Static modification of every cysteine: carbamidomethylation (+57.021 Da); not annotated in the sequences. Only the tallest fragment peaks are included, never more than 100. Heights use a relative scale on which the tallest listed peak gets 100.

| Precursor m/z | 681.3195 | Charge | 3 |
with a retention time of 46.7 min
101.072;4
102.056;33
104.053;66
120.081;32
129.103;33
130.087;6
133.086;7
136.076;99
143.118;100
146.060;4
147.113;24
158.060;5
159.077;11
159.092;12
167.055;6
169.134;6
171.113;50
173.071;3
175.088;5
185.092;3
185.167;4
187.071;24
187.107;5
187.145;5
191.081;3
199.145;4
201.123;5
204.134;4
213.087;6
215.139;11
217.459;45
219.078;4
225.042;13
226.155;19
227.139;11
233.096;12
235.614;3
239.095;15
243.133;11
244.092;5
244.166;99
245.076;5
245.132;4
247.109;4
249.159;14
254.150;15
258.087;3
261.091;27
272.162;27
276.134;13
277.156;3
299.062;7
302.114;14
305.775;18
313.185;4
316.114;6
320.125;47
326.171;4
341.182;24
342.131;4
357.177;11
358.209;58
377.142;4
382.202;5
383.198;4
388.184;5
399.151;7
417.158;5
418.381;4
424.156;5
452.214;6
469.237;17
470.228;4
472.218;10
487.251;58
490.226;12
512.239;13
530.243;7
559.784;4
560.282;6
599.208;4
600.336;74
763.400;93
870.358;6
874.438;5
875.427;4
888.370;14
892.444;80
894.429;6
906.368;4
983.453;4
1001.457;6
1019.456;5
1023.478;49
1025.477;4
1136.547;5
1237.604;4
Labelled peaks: 102.06 -> imm E | 104.05 -> imm M | 129.10 -> y1-18 | 130.09 -> y1-17 | 136.08 -> imm Y | 143.12 -> a2 | 147.11 -> y1 | 159.08 -> internal GE-28 | 159.09 -> imm W | 171.11 -> b2 | 187.07 -> internal GE | 187.15 -> internal IT-28 | 215.14 -> internal IT | 226.16 -> y2-18 | 227.14 -> y2-17 | 233.10 -> internal ME-28 | 235.61 -> y4-17^2 | 243.13 -> internal LE | 244.09 -> internal EN | 244.17 -> y2 | 245.13 -> internal LM | 249.16 -> internal YL-28 | 254.15 -> b3-18 | 261.09 -> internal ME | 272.16 -> b3 | 277.16 -> internal YL | 302.11 -> internal TW[+31.9898]-18 | 316.11 -> internal GEE | 320.13 -> internal TW[+31.9898] | 341.18 -> y3-17 | 357.18 -> internal LEN | 358.21 -> y3 | 382.20 -> y6^2 | 424.16 -> internal MEY | 469.24 -> y4-18 | 470.23 -> y4-17 | 472.22 -> b4-18 | 487.25 -> y4 | 490.23 -> b4 | 512.24 -> y8^2 | 559.78 -> y9-18^2 | 560.28 -> y9-17^2 | 600.34 -> y5 | 763.40 -> y6 | 874.44 -> y7-18 | 875.43 -> y7-17 | 888.37 -> b8-18 | 892.44 -> y7 | 1001.46 -> b9-18 | 1019.46 -> b9 | 1023.48 -> y8 | 1237.60 -> y10
Best hit: GITW[+31.9898]GEETLMEYLENPK
Probability correct: 0.90
Matched intensity: 81%
Bond coverage: 12 of 16
Protein match: Cytochrome c (CYCS, P62894)
Position in protein: 57-73
Order not shown by the fragments: G1-I2, G5-E7, T8-L9

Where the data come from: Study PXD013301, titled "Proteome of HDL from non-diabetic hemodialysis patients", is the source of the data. Biological source: Homo sapiens. The sample was digested using trypsin. The instrument was Q Exactive.